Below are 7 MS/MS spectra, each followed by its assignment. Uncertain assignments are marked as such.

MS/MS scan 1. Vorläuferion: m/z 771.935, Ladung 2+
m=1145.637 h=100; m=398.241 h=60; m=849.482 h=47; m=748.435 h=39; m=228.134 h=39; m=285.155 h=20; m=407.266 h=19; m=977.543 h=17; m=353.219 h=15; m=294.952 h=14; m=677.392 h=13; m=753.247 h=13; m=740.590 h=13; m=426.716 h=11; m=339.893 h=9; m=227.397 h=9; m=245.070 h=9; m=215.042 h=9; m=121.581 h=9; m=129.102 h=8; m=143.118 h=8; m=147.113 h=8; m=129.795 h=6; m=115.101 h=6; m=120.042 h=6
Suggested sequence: IGINPAQTAGNVFLK 98%
Molecular formula: C70H115N19O20; Monoisotopic mass: 1541.8566 Da; Intensity explained: 75%; Source protein: Ubiquitin-fold modifier 1 (UFM1, P61960); Taxon: Homo sapiens; Observed mass: 1541.855 Da
Labelled peaks:
m=1145.637 h=100 y11; m=398.241 h=60 b4; m=849.482 h=47 y8; m=748.435 h=39 y7; m=228.134 h=39 IN internal; m=285.155 h=20 GIN internal; m=407.266 h=19 y3; m=977.543 h=17 y9; m=353.219 h=15 ?; m=294.952 h=14 ?; m=677.392 h=13 y6; m=753.247 h=13 ?; m=740.590 h=13 ?; m=426.716 h=11 ?; m=339.893 h=9 ?; m=227.397 h=9 ?; m=245.070 h=9 ?; m=215.042 h=9 ?; m=121.581 h=9 ?; m=129.102 h=8 y1-H2O; m=143.118 h=8 a2; m=147.113 h=8 y1; m=129.795 h=6 ?; m=115.101 h=6 ?; m=120.042 h=6 ?

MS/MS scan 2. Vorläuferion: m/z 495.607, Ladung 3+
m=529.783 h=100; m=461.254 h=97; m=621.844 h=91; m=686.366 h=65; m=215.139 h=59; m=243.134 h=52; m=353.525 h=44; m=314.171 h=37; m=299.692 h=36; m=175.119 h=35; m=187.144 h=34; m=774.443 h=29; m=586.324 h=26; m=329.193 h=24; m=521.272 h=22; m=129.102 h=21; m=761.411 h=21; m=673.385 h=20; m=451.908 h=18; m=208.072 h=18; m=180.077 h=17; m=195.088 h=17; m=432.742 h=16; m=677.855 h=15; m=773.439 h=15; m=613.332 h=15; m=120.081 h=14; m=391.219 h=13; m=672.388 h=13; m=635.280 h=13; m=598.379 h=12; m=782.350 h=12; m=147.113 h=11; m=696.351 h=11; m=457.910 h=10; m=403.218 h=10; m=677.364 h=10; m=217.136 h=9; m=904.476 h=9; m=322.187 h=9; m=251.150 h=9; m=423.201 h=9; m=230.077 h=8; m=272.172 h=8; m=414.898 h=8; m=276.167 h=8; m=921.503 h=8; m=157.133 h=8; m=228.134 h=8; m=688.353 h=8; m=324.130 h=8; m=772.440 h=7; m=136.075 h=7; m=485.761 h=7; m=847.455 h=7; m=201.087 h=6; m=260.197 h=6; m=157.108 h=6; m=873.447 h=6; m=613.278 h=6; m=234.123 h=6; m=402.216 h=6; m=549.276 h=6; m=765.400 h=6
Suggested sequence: IEALHGHELRPGR 99%
Molecular formula: C64H105N23O18; Monoisotopic mass: 1483.8008 Da; Intensity explained: 65%; Source protein: RNA-binding protein 14 (RBM14, Q96PK6); Taxon: Homo sapiens; Observed mass: 1483.799 Da
Labelled peaks:
m=529.783 h=100 y9^2; m=461.254 h=97 y8^2; m=621.844 h=91 y11^2; m=686.366 h=65 y12^2; m=215.139 h=59 a2; m=243.134 h=52 b2; m=353.525 h=44 ?; m=314.171 h=37 b3; m=299.692 h=36 y5^2; m=175.119 h=35 y1; m=187.144 h=34 ?; m=774.443 h=29 ?; m=586.324 h=26 y10^2; m=329.193 h=24 y3; m=521.272 h=22 y9-NH3^2; m=129.102 h=21 ?; m=761.411 h=21 ?; m=673.385 h=20 ?; m=451.908 h=18 ?; m=208.072 h=18 ?; m=180.077 h=17 ?; m=195.088 h=17 HG internal; m=432.742 h=16 y7^2; m=677.855 h=15 y12-NH3^2; m=773.439 h=15 ?; m=613.332 h=15 y11-NH3^2; m=120.081 h=14 ?; m=391.219 h=13 y10^3; m=672.388 h=13 ?; m=635.280 h=13 ?; m=598.379 h=12 y5; m=782.350 h=12 ?; m=147.113 h=11 ?; m=696.351 h=11 ?; m=457.910 h=10 y12^3; m=403.218 h=10 ?; m=677.364 h=10 y12-H2O^2; m=217.136 h=9 ?; m=904.476 h=9 y8-NH3; m=322.187 h=9 ALH internal; m=251.150 h=9 LH internal; m=423.201 h=9 ?; m=230.077 h=8 ?; m=272.172 h=8 ?; m=414.898 h=8 y11^3; m=276.167 h=8 ?; m=921.503 h=8 y8; m=157.133 h=8 ?; m=228.134 h=8 ?; m=688.353 h=8 ?; m=324.130 h=8 GHE internal; m=772.440 h=7 ?; m=136.075 h=7 ?; m=485.761 h=7 ?; m=847.455 h=7 y7-NH3; m=201.087 h=6 EA internal; m=260.197 h=6 ?; m=157.108 h=6 y1-H2O; m=873.447 h=6 ?; m=613.278 h=6 ?; m=234.123 h=6 ?; m=402.216 h=6 ?; m=549.276 h=6 ?; m=765.400 h=6 ?

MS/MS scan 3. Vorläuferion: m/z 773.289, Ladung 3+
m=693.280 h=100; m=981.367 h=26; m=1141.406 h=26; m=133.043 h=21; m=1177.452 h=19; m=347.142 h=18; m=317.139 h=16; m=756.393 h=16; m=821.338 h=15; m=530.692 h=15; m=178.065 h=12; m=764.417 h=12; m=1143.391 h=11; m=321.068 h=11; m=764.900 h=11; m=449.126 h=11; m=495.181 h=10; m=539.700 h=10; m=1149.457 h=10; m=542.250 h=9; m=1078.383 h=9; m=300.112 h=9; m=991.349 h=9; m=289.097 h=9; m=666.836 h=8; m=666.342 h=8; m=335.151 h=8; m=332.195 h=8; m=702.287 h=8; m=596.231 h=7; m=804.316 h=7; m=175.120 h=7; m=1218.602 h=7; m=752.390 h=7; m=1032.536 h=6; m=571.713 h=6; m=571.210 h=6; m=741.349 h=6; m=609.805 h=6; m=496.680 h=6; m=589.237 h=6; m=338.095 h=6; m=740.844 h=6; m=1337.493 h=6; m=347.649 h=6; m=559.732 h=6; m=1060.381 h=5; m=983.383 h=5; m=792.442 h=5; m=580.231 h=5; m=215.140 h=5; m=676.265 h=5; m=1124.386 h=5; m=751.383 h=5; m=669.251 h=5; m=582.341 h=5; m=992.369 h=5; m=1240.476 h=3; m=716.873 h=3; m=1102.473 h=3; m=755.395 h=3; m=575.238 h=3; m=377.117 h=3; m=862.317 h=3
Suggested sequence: C(+57.02)RPQC(+57.02)C(+57.02)Q(+0.98)SVC(+57.02)C(+57.02)QPTC(+57.02)C(+57.02)R 99%
Molecular formula: C84H140N32O31S7; Monoisotopic mass: 2316.8407 Da; Intensity explained: 70%; Observed mass: 2316.845 Da
Labelled peaks:
m=693.280 h=100 y5; m=981.367 h=26 y7; m=1141.406 h=26 y8; m=133.043 h=21 a1; m=1177.452 h=19 b9; m=347.142 h=18 y5^2; m=317.139 h=16 b2; m=756.393 h=16 ?; m=821.338 h=15 y6; m=530.692 h=15 b8-H2O^2; m=178.065 h=12 ?; m=764.417 h=12 ?; m=1143.391 h=11 ?; m=321.068 h=11 C(+57.02)C(+57.02) internal; m=764.900 h=11 ?; m=449.126 h=11 QC(+57.02)C(+57.02) internal; m=495.181 h=10 y3; m=539.700 h=10 b8^2; m=1149.457 h=10 ?; m=542.250 h=9 b4; m=1078.383 h=9 b8; m=300.112 h=9 b2-NH3; m=991.349 h=9 b7; m=289.097 h=9 QC(+57.02) internal; m=666.836 h=8 ?; m=666.342 h=8 ?; m=335.151 h=8 y2; m=332.195 h=8 ?; m=702.287 h=8 b5; m=596.231 h=7 y4; m=804.316 h=7 y6-NH3; m=175.120 h=7 y1; m=1218.602 h=7 ?; m=752.390 h=7 ?; m=1032.536 h=6 ?; m=571.713 h=6 y8^2 13C; m=571.210 h=6 y8^2; m=741.349 h=6 ?; m=609.805 h=6 ?; m=496.680 h=6 ?; m=589.237 h=6 b9^2; m=338.095 h=6 ?; m=740.844 h=6 ?; m=1337.493 h=6 b10; m=347.649 h=6 ?; m=559.732 h=6 ?; m=1060.381 h=5 b8-H2O; m=983.383 h=5 ?; m=792.442 h=5 ?; m=580.231 h=5 b9-H2O^2; m=215.140 h=5 ?; m=676.265 h=5 y5-NH3; m=1124.386 h=5 y8-NH3; m=751.383 h=5 ?; m=669.251 h=5 b10^2; m=582.341 h=5 ?; m=992.369 h=5 b15^2; m=1240.476 h=3 y9; m=716.873 h=3 ?; m=1102.473 h=3 ?; m=755.395 h=3 ?; m=575.238 h=3 ?; m=377.117 h=3 C(+57.02)Q(+0.98)S internal; m=862.317 h=3 b6

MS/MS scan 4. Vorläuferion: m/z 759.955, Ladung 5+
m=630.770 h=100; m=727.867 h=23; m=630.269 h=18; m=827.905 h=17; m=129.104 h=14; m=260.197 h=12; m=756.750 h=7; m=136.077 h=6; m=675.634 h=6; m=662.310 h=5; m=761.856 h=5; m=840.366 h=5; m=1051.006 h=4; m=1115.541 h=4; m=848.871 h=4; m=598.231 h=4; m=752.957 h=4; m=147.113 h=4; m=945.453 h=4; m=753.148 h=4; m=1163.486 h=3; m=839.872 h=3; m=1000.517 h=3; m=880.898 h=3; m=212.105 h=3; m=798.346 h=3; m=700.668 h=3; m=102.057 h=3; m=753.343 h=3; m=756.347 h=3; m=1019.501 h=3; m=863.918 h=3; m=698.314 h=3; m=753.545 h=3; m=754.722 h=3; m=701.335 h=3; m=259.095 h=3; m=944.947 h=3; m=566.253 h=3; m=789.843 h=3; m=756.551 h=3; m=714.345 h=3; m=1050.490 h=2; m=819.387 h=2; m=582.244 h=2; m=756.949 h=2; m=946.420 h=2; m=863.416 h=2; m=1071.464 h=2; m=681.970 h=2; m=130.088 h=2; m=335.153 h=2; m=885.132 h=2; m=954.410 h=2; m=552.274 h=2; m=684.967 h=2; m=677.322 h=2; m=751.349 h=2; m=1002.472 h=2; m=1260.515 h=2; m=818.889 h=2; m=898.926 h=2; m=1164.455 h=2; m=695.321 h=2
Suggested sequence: EDVNKQEEKNEDHTPNYAPANEKN(+0.98)GNYYKDIK 85%
Molecular formula: C162H243N45O61; Monoisotopic mass: 3794.7296 Da; Intensity explained: 33%; Source protein: Equatorin (EQTN, Q9NQ60); Taxon: Homo sapiens; Observed mass: 3794.739 Da
Labelled peaks:
m=630.770 h=100 ?; m=727.867 h=23 ?; m=630.269 h=18 ?; m=827.905 h=17 y14^2; m=129.104 h=14 ?; m=260.197 h=12 y2; m=756.750 h=7 p-NH3^5 13C; m=136.077 h=6 imm Y; m=675.634 h=6 ?; m=662.310 h=5 ?; m=761.856 h=5 ?; m=840.366 h=5 b14-NH3^2; m=1051.006 h=4 ?; m=1115.541 h=4 y9; m=848.871 h=4 b14^2; m=598.231 h=4 ?; m=752.957 h=4 ?; m=147.113 h=4 y1; m=945.453 h=4 y16^2 13C; m=753.148 h=4 ?; m=1163.486 h=3 ?; m=839.872 h=3 b14-H2O^2; m=1000.517 h=3 y8; m=880.898 h=3 ?; m=212.105 h=3 ?; m=798.346 h=3 b13^2; m=700.668 h=3 y18^3; m=102.057 h=3 a1; m=753.343 h=3 ?; m=756.347 h=3 p-H2O^5; m=1019.501 h=3 ?; m=863.918 h=3 y15^2 13C; m=698.314 h=3 ?; m=753.545 h=3 ?; m=754.722 h=3 ?; m=701.335 h=3 ?; m=259.095 h=3 ?; m=944.947 h=3 y16^2; m=566.253 h=3 b14^3; m=789.843 h=3 b13-NH3^2; m=756.551 h=3 p-NH3^5; m=714.345 h=3 b6; m=1050.490 h=2 y18^2; m=819.387 h=2 y14-NH3^2; m=582.244 h=2 ?; m=756.949 h=2 p-NH3^5 13C2; m=946.420 h=2 ?; m=863.416 h=2 y15^2; m=1071.464 h=2 b18^2; m=681.970 h=2 ?; m=130.088 h=2 y1-NH3; m=335.153 h=2 ?; m=885.132 h=2 ?; m=954.410 h=2 b16^2; m=552.274 h=2 y14^3; m=684.967 h=2 ?; m=677.322 h=2 ?; m=751.349 h=2 ?; m=1002.472 h=2 ?; m=1260.515 h=2 ?; m=818.889 h=2 y14-H2O^2; m=898.926 h=2 ?; m=1164.455 h=2 ?; m=695.321 h=2 ?

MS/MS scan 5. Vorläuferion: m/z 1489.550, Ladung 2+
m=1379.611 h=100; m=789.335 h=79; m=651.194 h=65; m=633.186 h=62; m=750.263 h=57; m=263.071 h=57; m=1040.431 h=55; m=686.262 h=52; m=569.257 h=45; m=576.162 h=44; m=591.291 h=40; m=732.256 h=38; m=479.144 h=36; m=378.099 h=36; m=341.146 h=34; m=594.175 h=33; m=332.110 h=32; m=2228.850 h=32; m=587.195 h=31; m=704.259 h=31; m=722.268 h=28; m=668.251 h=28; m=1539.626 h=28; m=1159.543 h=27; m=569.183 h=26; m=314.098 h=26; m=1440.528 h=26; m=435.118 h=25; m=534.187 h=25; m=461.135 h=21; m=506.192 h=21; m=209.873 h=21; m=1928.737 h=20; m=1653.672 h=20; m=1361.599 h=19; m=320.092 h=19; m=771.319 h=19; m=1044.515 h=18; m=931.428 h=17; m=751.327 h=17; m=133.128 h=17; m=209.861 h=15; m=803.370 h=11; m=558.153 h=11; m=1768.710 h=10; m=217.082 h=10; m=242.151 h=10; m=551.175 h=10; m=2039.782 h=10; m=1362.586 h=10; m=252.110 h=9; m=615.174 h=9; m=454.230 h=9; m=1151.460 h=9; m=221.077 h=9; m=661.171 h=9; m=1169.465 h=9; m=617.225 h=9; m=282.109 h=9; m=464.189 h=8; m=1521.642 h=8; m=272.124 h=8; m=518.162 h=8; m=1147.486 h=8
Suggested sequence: DTDM(+15.99)DGVGDQC(+57.02)DNC(+57.02)PLEHNPDQLDSD 99%
Molecular formula: C114H172N34O54S3; Monoisotopic mass: 2977.0920 Da; Intensity explained: 77%; Source protein: Thrombospondin-1 (THBS1, P07996); Taxon: Homo sapiens; Observed mass: 2977.085 Da
Labelled peaks:
m=1379.611 h=100 y12; m=789.335 h=79 y7; m=651.194 h=65 b6; m=633.186 h=62 b6-H2O; m=750.263 h=57 b7; m=263.071 h=57 DM(+15.99) internal; m=1040.431 h=55 y9; m=686.262 h=52 b7-CH4SO; m=569.257 h=45 PDQLD internal; m=576.162 h=44 b5-H2O; m=591.291 h=40 PLEHN internal; m=732.256 h=38 b7-H2O; m=479.144 h=36 b4; m=378.099 h=36 DM(+15.99)D internal; m=341.146 h=34 PDQ internal; m=594.175 h=33 b5; m=332.110 h=32 b3; m=2228.850 h=32 y19; m=587.195 h=31 b6-CH4SO; m=704.259 h=31 ?; m=722.268 h=28 a7; m=668.251 h=28 ?; m=1539.626 h=28 y13; m=1159.543 h=27 ?; m=569.183 h=26 ?; m=314.098 h=26 b3-H2O; m=1440.528 h=26 ?; m=435.118 h=25 DM(+15.99)DG internal; m=534.187 h=25 ?; m=461.135 h=21 b4-H2O; m=506.192 h=21 ?; m=209.873 h=21 ?; m=1928.737 h=20 y16; m=1653.672 h=20 y14; m=1361.599 h=19 y12-H2O; m=320.092 h=19 M(+15.99)DG internal; m=771.319 h=19 y7-H2O; m=1044.515 h=18 ?; m=931.428 h=17 ?; m=751.327 h=17 ?; m=133.128 h=17 ?; m=209.861 h=15 ?; m=803.370 h=11 ?; m=558.153 h=11 ?; m=1768.710 h=10 y15; m=217.082 h=10 b2; m=242.151 h=10 QL internal; m=551.175 h=10 ?; m=2039.782 h=10 y17-NH3; m=1362.586 h=10 y12-NH3; m=252.110 h=9 HN internal; m=615.174 h=9 ?; m=454.230 h=9 PDQL internal; m=1151.460 h=9 y10-H2O; m=221.077 h=9 y2; m=661.171 h=9 ?; m=1169.465 h=9 y10; m=617.225 h=9 ?; m=282.109 h=9 ?; m=464.189 h=8 HNPD internal; m=1521.642 h=8 y13-H2O; m=272.124 h=8 DGV internal; m=518.162 h=8 ?; m=1147.486 h=8 ?

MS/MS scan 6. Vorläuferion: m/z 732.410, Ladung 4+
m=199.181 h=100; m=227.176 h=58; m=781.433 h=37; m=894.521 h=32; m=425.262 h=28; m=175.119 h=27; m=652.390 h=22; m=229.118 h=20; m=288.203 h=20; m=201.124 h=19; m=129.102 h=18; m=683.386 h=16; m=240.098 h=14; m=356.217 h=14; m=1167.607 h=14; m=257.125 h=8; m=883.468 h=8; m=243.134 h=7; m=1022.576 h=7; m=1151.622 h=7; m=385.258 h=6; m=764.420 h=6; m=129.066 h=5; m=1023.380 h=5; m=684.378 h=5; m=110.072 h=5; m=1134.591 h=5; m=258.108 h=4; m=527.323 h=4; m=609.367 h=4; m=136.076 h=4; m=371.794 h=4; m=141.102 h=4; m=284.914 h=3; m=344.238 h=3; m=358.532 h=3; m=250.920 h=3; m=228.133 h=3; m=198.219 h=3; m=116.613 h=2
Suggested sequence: ILEQAVYHNVKPAALQQQLENIHLR isolated at M+1 80% or ILEQAVYHNVKPAALQQ(+0.98)QLENIHLR 5%
A deamidated peptide is hard to tell from a heavier isotope of the unmodified one.
Source protein: COMM domain-containing protein 10 (COMMD10, Q9Y6G5); Taxon: Homo sapiens; Observed mass: 2925.611 Da (M+1 peak)
Labelled peaks, assuming the first:
m=199.181 h=100 a2; m=227.176 h=58 b2; m=781.433 h=37 y6; m=894.521 h=32 y7; m=425.262 h=28 y3; m=175.119 h=27 y1; m=652.390 h=22 y5; m=229.118 h=20 ?; m=288.203 h=20 y2; m=201.124 h=19 ?; m=129.102 h=18 ?; m=683.386 h=16 ?; m=240.098 h=14 EQ-H2O internal; m=356.217 h=14 b3; m=1167.607 h=14 b10; m=257.125 h=8 QQ internal; m=883.468 h=8 ?; m=243.134 h=7 LE internal; m=1022.576 h=7 y8; m=1151.622 h=7 ?; m=385.258 h=6 ?; m=764.420 h=6 ?; m=129.066 h=5 ?; m=1023.380 h=5 ?; m=684.378 h=5 ?; m=110.072 h=5 imm H; m=1134.591 h=5 ?; m=258.108 h=4 EQ internal; m=527.323 h=4 ?; m=609.367 h=4 ?; m=136.076 h=4 imm Y; m=371.794 h=4 ?; m=141.102 h=4 ?; m=284.914 h=3 ?; m=344.238 h=3 ?; m=358.532 h=3 ?; m=250.920 h=3 ?; m=228.133 h=3 NI internal; m=198.219 h=3 ?; m=116.613 h=2 ?

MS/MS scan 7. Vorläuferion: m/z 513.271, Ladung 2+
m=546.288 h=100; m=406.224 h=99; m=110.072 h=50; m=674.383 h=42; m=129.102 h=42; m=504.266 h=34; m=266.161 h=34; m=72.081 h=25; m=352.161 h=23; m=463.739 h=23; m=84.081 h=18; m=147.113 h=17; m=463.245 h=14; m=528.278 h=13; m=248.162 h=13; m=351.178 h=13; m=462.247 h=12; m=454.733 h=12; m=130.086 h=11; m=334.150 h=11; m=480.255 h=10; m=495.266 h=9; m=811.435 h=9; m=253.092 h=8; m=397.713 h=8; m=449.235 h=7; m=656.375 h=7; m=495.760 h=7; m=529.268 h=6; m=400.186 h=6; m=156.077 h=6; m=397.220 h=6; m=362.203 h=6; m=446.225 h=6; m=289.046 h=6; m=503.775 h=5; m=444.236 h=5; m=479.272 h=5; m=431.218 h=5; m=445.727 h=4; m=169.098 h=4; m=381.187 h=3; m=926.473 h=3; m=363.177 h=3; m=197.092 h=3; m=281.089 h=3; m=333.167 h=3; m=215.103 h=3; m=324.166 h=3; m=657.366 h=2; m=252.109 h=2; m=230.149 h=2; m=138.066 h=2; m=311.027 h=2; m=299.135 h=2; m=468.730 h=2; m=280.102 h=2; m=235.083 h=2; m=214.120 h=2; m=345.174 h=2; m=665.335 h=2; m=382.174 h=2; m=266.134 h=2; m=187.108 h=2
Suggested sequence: VN(+0.98)HKPSNTK 98%
Molecular formula: C43H72N14O15; Monoisotopic mass: 1024.5302 Da; Intensity explained: 83%; Observed mass: 1024.527 Da
Labelled peaks:
m=546.288 h=100 y5; m=406.224 h=99 y7^2; m=110.072 h=50 imm H; m=674.383 h=42 y6; m=129.102 h=42 y1-H2O; m=504.266 h=34 p-H2O^2; m=266.161 h=34 HK internal; m=72.081 h=25 imm V; m=352.161 h=23 b3; m=463.739 h=23 y8^2; m=84.081 h=18 imm K-NH3; m=147.113 h=17 y1; m=463.245 h=14 ?; m=528.278 h=13 y5-H2O; m=248.162 h=13 y2; m=351.178 h=13 ?; m=462.247 h=12 b4-H2O; m=454.733 h=12 y8-H2O^2; m=130.086 h=11 y1-NH3; m=334.150 h=11 b3-H2O; m=480.255 h=10 b4; m=495.266 h=9 ?; m=811.435 h=9 y7; m=253.092 h=8 N(+0.98)H internal; m=397.713 h=8 y7-NH3^2; m=449.235 h=7 y4; m=656.375 h=7 y6-H2O; m=495.760 h=7 ?; m=529.268 h=6 ?; m=400.186 h=6 ?; m=156.077 h=6 ?; m=397.220 h=6 y7-H2O^2; m=362.203 h=6 y3; m=446.225 h=6 ?; m=289.046 h=6 ?; m=503.775 h=5 ?; m=444.236 h=5 ?; m=479.272 h=5 ?; m=431.218 h=5 ?; m=445.727 h=4 ?; m=169.098 h=4 ?; m=381.187 h=3 N(+0.98)HK internal; m=926.473 h=3 y8; m=363.177 h=3 ?; m=197.092 h=3 b2-H2O; m=281.089 h=3 ?; m=333.167 h=3 ?; m=215.103 h=3 b2; m=324.166 h=3 a3; m=657.366 h=2 ?; m=252.109 h=2 ?; m=230.149 h=2 y2-H2O; m=138.066 h=2 ?; m=311.027 h=2 ?; m=299.135 h=2 PSN internal; m=468.730 h=2 ?; m=280.102 h=2 ?; m=235.083 h=2 ?; m=214.120 h=2 ?; m=345.174 h=2 y3-NH3; m=665.335 h=2 ?; m=382.174 h=2 ?; m=266.134 h=2 ?; m=187.108 h=2 a2

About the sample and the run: Biological source: Homo sapiens. The method of fragmentation was HCD.